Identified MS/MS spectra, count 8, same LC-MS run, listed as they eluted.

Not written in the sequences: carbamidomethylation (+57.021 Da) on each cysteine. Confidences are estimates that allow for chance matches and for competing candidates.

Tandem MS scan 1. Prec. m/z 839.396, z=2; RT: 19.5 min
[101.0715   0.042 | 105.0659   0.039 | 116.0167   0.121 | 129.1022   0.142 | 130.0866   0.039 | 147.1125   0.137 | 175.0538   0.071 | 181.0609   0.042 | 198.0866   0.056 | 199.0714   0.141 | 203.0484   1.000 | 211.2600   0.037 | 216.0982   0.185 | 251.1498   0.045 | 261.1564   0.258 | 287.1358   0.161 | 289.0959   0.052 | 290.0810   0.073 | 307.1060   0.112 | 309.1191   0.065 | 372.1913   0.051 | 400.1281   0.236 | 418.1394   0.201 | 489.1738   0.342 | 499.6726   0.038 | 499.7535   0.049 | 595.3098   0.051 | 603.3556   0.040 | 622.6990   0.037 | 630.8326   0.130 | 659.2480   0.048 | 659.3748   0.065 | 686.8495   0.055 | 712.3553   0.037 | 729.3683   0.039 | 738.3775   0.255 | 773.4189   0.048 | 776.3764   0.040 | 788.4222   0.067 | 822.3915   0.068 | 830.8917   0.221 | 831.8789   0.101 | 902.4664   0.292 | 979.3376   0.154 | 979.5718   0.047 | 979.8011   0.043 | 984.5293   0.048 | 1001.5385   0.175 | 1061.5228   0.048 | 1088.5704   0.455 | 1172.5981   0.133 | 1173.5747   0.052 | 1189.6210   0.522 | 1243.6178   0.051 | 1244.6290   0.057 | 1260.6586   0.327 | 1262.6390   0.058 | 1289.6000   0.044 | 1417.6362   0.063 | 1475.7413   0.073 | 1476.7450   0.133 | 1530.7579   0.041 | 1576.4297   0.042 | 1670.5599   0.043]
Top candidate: [+42.0106]-CSQATSVNERIENK
ID confidence: very high
Alternative assignments: none
Modified residues: acetylation on the N-terminus
Protein: Propionyl-CoA carboxylase beta chain, mitochondrial (PCCB, P05166)
Peak labels: 101.0715 [imm Q] | 129.1022 [y1-H2O] | 130.0866 [y1-NH3] | 147.1125 [y1] | 175.0538 [a1] | 198.0866 [internal SQ-H2O] | 203.0484 [b1] | 216.0982 [internal SQ] | 261.1564 [y2] | 287.1358 [internal SQA] | 290.0810 [b2] | 372.1913 [y3-H2O] | 400.1281 [b3-H2O] | 418.1394 [b3] | 489.1738 [b4] | 595.3098 [y10²⁺] | 630.8326 [y11²⁺] | 659.2480 [b6-H2O] | 659.3748 [y5] | 729.3683 [y13-H2O²⁺] | 738.3775 [y13²⁺] | 788.4222 [y6] | 830.8917 [prec-NH3²⁺] | 902.4664 [y7] | 1001.5385 [y8] | 1088.5704 [y9] | 1172.5981 [y10-NH3] | 1189.6210 [y10] | 1243.6178 [y11-NH3] | 1244.6290 [y11-NH3+i] | 1260.6586 [y11] | 1417.6362 [b12] | 1475.7413 [y13]

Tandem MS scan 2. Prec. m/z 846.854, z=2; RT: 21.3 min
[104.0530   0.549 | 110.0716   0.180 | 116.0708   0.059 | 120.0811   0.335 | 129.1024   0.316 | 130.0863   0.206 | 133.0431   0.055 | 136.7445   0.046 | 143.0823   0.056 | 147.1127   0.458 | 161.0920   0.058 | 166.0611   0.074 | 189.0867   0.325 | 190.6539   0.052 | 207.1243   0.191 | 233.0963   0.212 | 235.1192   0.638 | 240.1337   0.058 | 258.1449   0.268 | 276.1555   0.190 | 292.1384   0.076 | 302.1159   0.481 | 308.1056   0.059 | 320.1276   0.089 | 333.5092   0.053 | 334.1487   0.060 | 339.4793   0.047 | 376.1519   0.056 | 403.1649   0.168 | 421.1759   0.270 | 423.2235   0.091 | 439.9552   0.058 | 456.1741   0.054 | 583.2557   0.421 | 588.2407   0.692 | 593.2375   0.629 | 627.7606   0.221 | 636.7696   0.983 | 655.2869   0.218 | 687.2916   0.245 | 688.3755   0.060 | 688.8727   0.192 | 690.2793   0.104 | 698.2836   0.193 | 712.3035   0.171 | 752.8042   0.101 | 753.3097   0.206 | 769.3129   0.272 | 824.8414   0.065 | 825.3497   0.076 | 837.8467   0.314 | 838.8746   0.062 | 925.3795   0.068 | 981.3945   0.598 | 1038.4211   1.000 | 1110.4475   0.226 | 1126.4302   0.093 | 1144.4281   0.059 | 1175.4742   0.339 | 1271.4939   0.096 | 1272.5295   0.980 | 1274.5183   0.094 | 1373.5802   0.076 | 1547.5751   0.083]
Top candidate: STMTPHGPDADCFEK
ID confidence: very high
Alternative assignments: none
Modified residues: only the fixed ones
Protein: Homogentisate 1,2-dioxygenase (HGD, Q93099)
Peak labels: 104.0530 [imm M] | 110.0716 [imm H] | 120.0811 [imm F] | 129.1024 [y1-H2O] | 130.0863 [y1-NH3] | 133.0431 [imm C(cam)] | 147.1127 [y1] | 161.0920 [a2] | 189.0867 [b2] | 207.1243 [internal PH-CO] | 233.0963 [internal TM] | 235.1192 [internal PH] | 258.1449 [y2-H2O] | 276.1555 [y2] | 292.1384 [internal PHG] | 302.1159 [b3-H2O] | 308.1056 [internal CF] | 320.1276 [b3] | 403.1649 [b4-H2O] | 421.1759 [b4] | 423.2235 [y3] | 583.2557 [y4] | 588.2407 [y10²⁺] | 627.7606 [y11-H2O²⁺] | 636.7696 [y11²⁺] | 655.2869 [b6] | 687.2916 [y12²⁺] | 698.2836 [y5] | 712.3035 [b7] | 752.8042 [y13²⁺] | 769.3129 [y6] | 837.8467 [prec-H2O²⁺] | 981.3945 [y8] | 1038.4211 [y9] | 1110.4475 [b11] | 1175.4742 [y10] | 1272.5295 [y11] | 1373.5802 [y12]

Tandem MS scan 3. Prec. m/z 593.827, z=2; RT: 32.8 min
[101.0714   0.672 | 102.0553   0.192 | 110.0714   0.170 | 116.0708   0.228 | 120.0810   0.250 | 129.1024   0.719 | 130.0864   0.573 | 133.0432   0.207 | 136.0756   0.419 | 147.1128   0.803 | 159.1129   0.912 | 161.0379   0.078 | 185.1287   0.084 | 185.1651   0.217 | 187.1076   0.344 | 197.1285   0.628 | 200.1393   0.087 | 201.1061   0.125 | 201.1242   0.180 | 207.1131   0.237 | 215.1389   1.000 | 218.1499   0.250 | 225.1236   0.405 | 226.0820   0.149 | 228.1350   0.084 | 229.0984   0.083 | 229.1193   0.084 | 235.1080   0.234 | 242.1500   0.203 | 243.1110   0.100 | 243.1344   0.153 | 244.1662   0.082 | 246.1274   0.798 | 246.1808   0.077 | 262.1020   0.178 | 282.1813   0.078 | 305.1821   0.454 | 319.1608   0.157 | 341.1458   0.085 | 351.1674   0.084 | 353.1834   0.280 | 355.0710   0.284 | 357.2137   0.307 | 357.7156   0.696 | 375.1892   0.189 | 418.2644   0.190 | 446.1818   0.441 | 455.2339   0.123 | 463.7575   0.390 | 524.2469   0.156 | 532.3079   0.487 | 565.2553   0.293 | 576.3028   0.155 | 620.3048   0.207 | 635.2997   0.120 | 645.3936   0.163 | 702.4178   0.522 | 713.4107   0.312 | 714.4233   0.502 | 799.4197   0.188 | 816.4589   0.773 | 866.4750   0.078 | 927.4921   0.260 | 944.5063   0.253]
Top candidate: Q[+0.9840]LQNGLNLSAK
ID confidence: very high
Alternative assignments: none
Modified residues: deamidation on Q1
Protein: Phosphoenolpyruvate carboxykinase, cytosolic [GTP] (PCK1, P35558)
Peak labels: 101.0714 [imm Q] | 102.0553 [a1] | 129.1024 [y1-H2O] | 130.0864 [y1-NH3] | 147.1128 [y1] | 200.1393 [y2-H2O] | 201.1242 [y2-NH3] | 215.1389 [a2] | 218.1499 [y2] | 225.1236 [b2-H2O] | 243.1344 [b2] | 305.1821 [y3] | 353.1834 [b3-H2O] | 418.2644 [y4] | 463.7575 [y9-H2O²⁺] | 524.2469 [b5-H2O] | 532.3079 [y5] | 645.3936 [y6] | 702.4178 [y7] | 816.4589 [y8] | 927.4921 [y9-NH3] | 944.5063 [y9]

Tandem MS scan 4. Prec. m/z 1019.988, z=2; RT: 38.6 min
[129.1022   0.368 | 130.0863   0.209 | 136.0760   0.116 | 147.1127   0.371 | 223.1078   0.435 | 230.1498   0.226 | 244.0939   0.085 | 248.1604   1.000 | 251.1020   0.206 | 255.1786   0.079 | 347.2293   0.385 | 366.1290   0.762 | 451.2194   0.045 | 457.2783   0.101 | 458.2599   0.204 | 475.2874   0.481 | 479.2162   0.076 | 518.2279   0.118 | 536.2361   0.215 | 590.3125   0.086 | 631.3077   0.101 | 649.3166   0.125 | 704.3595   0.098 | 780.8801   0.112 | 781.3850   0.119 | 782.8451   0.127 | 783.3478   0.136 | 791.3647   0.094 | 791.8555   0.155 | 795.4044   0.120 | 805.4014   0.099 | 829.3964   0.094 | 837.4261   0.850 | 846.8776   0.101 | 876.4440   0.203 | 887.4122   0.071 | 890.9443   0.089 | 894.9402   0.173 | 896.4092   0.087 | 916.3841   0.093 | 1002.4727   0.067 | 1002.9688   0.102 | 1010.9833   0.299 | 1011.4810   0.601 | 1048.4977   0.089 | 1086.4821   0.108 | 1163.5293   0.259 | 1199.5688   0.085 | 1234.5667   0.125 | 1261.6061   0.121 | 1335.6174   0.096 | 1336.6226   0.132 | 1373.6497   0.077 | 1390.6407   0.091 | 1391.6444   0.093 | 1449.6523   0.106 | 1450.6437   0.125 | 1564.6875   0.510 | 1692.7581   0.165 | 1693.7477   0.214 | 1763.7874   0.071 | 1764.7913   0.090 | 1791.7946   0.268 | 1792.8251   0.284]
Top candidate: SYDLGIENRDATNDQVTK
ID confidence: very high
Alternative assignments: none
Modified residues: none
Protein: Isocitrate dehydrogenase [NADP] cytoplasmic (IDH1, O75874)
Peak labels: 129.1022 [y1-H2O] | 130.0863 [y1-NH3] | 136.0760 [imm Y] | 147.1127 [y1] | 223.1078 [a2] | 230.1498 [y2-H2O] | 244.0939 [internal EN] | 248.1604 [y2] | 251.1020 [b2] | 347.2293 [y3] | 366.1290 [b3] | 451.2194 [a4] | 457.2783 [y4-H2O] | 458.2599 [y4-NH3] | 475.2874 [y4] | 479.2162 [b4] | 518.2279 [b5-H2O] | 536.2361 [b5] | 590.3125 [y5] | 631.3077 [y11²⁺] | 649.3166 [b6] | 704.3595 [y6] | 780.8801 [y14²⁺] | 781.3850 [y14²⁺+i] | 782.8451 [b14²⁺] | 783.3478 [b14²⁺+i] | 805.4014 [y7] | 837.4261 [y15²⁺] | 846.8776 [b15²⁺] | 876.4440 [y8] | 887.4122 [b16-H2O²⁺] | 894.9402 [y16²⁺] | 896.4092 [b16²⁺] | 1010.9833 [prec-H2O²⁺] | 1011.4810 [prec-NH3²⁺] | 1048.4977 [b9] | 1163.5293 [b10] | 1234.5667 [b11] | 1261.6061 [y11] | 1335.6174 [b12] | 1336.6226 [b12+i] | 1390.6407 [y12] | 1391.6444 [y12+i] | 1449.6523 [b13] | 1450.6437 [b13+i] | 1564.6875 [b14] | 1692.7581 [b15] | 1693.7477 [b15+i] | 1791.7946 [b16]

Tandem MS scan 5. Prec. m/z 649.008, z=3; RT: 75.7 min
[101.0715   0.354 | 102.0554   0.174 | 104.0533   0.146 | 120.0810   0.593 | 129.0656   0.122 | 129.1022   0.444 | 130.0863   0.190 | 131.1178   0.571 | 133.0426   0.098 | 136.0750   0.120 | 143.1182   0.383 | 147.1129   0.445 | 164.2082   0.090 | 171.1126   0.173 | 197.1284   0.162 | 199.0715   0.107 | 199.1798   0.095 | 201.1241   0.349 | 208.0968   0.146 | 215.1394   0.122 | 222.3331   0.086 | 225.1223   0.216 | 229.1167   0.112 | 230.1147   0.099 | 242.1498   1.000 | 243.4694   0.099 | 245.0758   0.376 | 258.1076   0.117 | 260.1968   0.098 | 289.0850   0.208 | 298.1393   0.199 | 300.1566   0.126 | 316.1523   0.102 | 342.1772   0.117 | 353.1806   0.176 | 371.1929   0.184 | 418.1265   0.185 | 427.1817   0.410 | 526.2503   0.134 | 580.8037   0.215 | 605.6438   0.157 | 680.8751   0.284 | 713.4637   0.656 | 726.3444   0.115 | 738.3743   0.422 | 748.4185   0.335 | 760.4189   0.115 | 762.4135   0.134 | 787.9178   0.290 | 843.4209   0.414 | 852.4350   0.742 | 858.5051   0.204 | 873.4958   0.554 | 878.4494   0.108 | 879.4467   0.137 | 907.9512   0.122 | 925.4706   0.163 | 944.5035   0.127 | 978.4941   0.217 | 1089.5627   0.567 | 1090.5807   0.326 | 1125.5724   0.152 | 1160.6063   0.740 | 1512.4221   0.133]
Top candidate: IQEVDTVASECPSLRIK
ID confidence: very high
Alternative assignments: none
Modified residues: only the fixed ones
Peak labels: 101.0715 [imm Q] | 102.0554 [imm E] | 129.1022 [y1-H2O] | 130.0863 [y1-NH3] | 133.0426 [imm C(cam)] | 143.1182 [internal VA-CO] | 147.1129 [y1] | 171.1126 [internal VA] | 201.1241 [internal TV] | 225.1223 [b2-NH3] | 229.1167 [internal EV] | 230.1147 [internal QE-CO] | 242.1498 [b2] | 258.1076 [internal QE] | 260.1968 [y2] | 298.1393 [internal VDT-H2O] | 316.1523 [internal VDT] | 353.1806 [b3-H2O] | 371.1929 [b3] | 580.8037 [y10²⁺] | 680.8751 [y12²⁺] | 713.4637 [y6] | 738.3743 [y13²⁺] | 787.9178 [y14²⁺] | 843.4209 [b15²⁺] | 852.4350 [y15²⁺] | 873.4958 [y7] | 907.9512 [y16-NH3²⁺] | 925.4706 [b9-H2O] | 1089.5627 [y9] | 1160.6063 [y10]

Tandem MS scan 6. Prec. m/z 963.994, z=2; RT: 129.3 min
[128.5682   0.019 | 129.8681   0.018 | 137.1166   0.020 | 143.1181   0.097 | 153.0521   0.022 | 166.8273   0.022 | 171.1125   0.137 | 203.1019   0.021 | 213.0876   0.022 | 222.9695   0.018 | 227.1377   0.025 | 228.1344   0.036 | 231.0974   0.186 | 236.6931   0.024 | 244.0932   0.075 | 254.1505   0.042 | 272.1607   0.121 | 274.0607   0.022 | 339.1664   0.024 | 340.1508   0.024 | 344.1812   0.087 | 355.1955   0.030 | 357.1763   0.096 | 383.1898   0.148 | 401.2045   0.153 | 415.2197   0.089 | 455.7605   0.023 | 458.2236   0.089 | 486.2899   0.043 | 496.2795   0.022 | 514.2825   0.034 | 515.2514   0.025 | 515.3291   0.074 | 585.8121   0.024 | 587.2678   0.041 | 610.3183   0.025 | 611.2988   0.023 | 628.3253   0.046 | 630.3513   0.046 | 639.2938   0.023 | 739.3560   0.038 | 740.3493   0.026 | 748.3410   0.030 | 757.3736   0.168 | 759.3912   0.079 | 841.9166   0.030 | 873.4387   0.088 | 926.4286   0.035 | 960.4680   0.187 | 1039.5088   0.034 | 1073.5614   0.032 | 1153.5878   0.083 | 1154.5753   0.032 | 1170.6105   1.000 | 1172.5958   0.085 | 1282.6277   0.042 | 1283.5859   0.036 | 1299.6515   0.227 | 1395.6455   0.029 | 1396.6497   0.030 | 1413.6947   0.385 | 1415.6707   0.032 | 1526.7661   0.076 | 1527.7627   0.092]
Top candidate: AVTELNEPLSNEDRNLL
ID confidence: very high
Alternative assignments: none
Modified residues: none
Protein: 14-3-3 protein eta (YWHAH, Q04917)
Peak labels: 143.1181 [a2] | 171.1125 [b2] | 203.1019 [internal TE-CO] | 213.0876 [internal TE-H2O] | 228.1344 [internal LN] | 231.0974 [internal TE] | 244.0932 [internal NE] | 254.1505 [b3-H2O] | 272.1607 [b3] | 339.1664 [internal ELN-H2O] | 344.1812 [internal TEL] | 357.1763 [internal ELN] | 383.1898 [b4-H2O] | 401.2045 [b4] | 458.2236 [internal TELN] | 486.2899 [a5] | 496.2795 [b5-H2O] | 514.2825 [b5] | 515.3291 [y4] | 585.8121 [y10²⁺] | 610.3183 [b6-H2O] | 611.2988 [b6-NH3] | 628.3253 [b6] | 630.3513 [y5] | 739.3560 [b7-H2O] | 740.3493 [b7-NH3] | 757.3736 [b7] | 759.3912 [y6] | 841.9166 [b15²⁺] | 873.4387 [y7] | 960.4680 [y8] | 1073.5614 [y9] | 1153.5878 [y10-NH3] | 1170.6105 [y10] | 1282.6277 [y11-NH3] | 1299.6515 [y11] | 1395.6455 [b13-NH3] | 1396.6497 [y12-NH3] | 1413.6947 [y12] | 1526.7661 [y13] | 1527.7627 [y13+i]

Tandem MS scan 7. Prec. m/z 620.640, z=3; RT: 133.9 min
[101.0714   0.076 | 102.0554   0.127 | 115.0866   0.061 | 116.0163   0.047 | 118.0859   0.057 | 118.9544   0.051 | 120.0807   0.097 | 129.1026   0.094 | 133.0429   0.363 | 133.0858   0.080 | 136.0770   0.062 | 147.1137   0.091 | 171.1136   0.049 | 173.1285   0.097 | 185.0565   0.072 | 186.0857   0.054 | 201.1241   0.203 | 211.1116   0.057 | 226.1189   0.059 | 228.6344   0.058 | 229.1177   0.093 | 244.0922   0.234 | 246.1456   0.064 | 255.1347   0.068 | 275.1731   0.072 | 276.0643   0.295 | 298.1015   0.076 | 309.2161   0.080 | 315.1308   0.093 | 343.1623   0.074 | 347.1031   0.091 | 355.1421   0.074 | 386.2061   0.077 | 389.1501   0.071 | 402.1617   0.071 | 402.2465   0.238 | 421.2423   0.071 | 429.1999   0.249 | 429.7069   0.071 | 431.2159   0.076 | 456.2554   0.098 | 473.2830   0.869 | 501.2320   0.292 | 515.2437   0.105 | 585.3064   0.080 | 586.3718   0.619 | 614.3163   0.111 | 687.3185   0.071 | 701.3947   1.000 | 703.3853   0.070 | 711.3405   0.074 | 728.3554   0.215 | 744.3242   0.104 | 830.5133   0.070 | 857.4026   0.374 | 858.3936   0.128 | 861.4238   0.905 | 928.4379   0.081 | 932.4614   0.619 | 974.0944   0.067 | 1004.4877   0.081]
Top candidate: ISGQEVNEAACDIARQV
ID confidence: high
Alternative assignments: none
Modified residues: only the fixed ones
Protein: Betaine--homocysteine S-methyltransferase 1 (BHMT, Q93088)
Peak labels: 101.0714 [imm Q] | 102.0554 [imm E] | 118.0859 [y1] | 133.0429 [imm C(cam)] | 173.1285 [a2] | 186.0857 [internal GQ] | 201.1241 [b2] | 228.6344 [y4-NH3²⁺] | 229.1177 [y2-NH3] | 244.0922 [internal NE] | 246.1456 [y2] | 276.0643 [internal CD] | 315.1308 [internal GQE] | 343.1623 [internal EVN] | 347.1031 [internal ACD] | 386.2061 [b4] | 389.1501 [internal CDI] | 402.1617 [internal SGQE] | 402.2465 [y3] | 431.2159 [y7²⁺] | 456.2554 [y4-NH3] | 473.2830 [y4] | 515.2437 [b5] | 586.3718 [y5] | 614.3163 [b6] | 701.3947 [y6] | 711.3405 [b7-NH3] | 728.3554 [b7] | 857.4026 [b8] | 861.4238 [y7] | 928.4379 [b9] | 932.4614 [y8]

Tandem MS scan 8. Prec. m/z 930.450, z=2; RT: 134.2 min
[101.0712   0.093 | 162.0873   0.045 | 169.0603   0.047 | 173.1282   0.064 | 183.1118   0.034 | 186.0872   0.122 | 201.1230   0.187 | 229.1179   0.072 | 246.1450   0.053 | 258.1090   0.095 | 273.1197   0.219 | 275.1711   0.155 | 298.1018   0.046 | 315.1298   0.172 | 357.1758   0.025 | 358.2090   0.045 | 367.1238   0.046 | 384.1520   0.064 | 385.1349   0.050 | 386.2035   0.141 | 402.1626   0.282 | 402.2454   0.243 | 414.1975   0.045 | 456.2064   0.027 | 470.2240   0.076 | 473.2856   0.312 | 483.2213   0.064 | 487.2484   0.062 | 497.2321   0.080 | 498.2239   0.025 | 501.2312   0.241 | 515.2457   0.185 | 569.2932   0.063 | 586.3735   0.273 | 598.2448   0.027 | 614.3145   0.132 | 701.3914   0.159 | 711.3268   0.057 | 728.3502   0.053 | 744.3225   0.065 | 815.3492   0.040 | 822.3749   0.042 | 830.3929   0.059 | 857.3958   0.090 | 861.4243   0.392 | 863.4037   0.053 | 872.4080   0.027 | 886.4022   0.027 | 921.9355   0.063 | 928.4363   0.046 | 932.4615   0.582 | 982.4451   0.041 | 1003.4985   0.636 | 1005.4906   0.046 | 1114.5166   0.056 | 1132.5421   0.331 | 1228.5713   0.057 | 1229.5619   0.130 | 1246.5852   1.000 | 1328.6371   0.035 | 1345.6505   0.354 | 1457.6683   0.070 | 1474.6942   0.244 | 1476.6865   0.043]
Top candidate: ISGQEVNEAACDIARQV
ID confidence: very high
Alternative assignments: none
Modified residues: only the fixed ones
Protein: Betaine--homocysteine S-methyltransferase 1 (BHMT, Q93088)
Peak labels: 101.0712 [imm Q] | 173.1282 [a2] | 183.1118 [b2-H2O] | 186.0872 [internal GQ] | 201.1230 [b2] | 229.1179 [y2-NH3] | 246.1450 [y2] | 258.1090 [internal QE] | 273.1197 [internal SGQ] | 315.1298 [internal GQE] | 357.1758 [internal QEV] | 358.2090 [a4] | 386.2035 [b4] | 402.1626 [internal SGQE] | 402.2454 [y3] | 414.1975 [internal GQEV] | 473.2856 [y4] | 487.2484 [a5] | 497.2321 [b5-H2O] | 498.2239 [b5-NH3] | 515.2457 [b5] | 614.3145 [b6] | 701.3914 [y6] | 711.3268 [b7-NH3] | 728.3502 [b7] | 830.3929 [y15²⁺] | 857.3958 [b8] | 861.4243 [y7] | 863.4037 [b16-NH3²⁺] | 921.9355 [prec-NH3²⁺] | 928.4363 [b9] | 932.4615 [y8] | 982.4451 [b10-NH3] | 1003.4985 [y9] | 1132.5421 [y10] | 1228.5713 [y11-H2O] | 1229.5619 [y11-NH3] | 1246.5852 [y11] | 1328.6371 [y12-NH3] | 1345.6505 [y12] | 1457.6683 [y13-NH3] | 1474.6942 [y13]

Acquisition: The sample comes from Homo sapiens. Experimental condition: method: Q Exactive, LC-MS/MS. Dissociation method: HCD.